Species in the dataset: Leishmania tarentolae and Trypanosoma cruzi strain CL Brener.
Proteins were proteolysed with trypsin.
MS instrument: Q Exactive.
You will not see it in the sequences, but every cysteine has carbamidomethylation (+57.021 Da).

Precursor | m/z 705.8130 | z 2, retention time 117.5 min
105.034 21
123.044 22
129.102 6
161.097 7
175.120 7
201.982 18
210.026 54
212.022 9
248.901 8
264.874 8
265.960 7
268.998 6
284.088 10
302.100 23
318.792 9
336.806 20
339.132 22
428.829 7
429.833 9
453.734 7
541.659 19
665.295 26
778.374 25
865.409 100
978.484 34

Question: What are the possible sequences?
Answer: EGDMLSLMETER
Chance of being right: 99%

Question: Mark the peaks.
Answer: 865.409 y7; 978.484 y8; 665.295 y5; 778.374 y6; 302.100 b3; 284.088 b3-H2O; 175.120 y1

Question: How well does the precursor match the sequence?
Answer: Calculated m/z 705.8156 implies an error of -3.7 ppm.

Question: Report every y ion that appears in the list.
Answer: y1, y5, y6, y7 and y8.

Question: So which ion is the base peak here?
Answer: The ion y7 accounts for m/z 865.409: the last 7 residues (SLMETER), charge 1+.